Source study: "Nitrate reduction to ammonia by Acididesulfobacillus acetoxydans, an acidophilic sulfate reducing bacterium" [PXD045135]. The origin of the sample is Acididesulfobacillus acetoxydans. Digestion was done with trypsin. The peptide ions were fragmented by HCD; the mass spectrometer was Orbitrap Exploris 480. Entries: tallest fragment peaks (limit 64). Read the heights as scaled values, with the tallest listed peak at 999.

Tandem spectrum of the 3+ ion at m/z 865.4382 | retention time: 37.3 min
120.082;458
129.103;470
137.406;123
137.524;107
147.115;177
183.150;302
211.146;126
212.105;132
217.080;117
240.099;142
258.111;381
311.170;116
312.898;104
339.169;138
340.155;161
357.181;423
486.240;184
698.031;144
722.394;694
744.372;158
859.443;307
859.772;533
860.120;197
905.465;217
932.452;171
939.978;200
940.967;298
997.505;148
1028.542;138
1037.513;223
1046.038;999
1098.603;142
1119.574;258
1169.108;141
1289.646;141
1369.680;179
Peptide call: QEVFPIATANPDGTPNVVPMTFVK plus a sodium ion in place of a proton (+21.982 Da), site not determined (prob. 40%)
Neutral mass: 2593.293 Da
Fragment matches: 120.082 = imm F; 129.103 = y1-H2O; 147.115 = y1; 183.150 = internal PI-CO; 211.146 = internal PI; 212.105 = internal NP; 240.099 = b2-H2O; 258.111 = b2; 339.169 = b3-H2O; 340.155 = b3-NH3; 357.181 = b3; 486.240 = b4-H2O; 722.394 = y6; 859.443 = prec-H2O+++; 859.772 = prec-NH3+++; 905.465 = y17++; 932.452 = y18-NH3++; 940.967 = y18++; 997.505 = y19++; 1037.513 = y20-NH3++; 1046.038 = y20++; 1119.574 = y21++; 1169.108 = y22++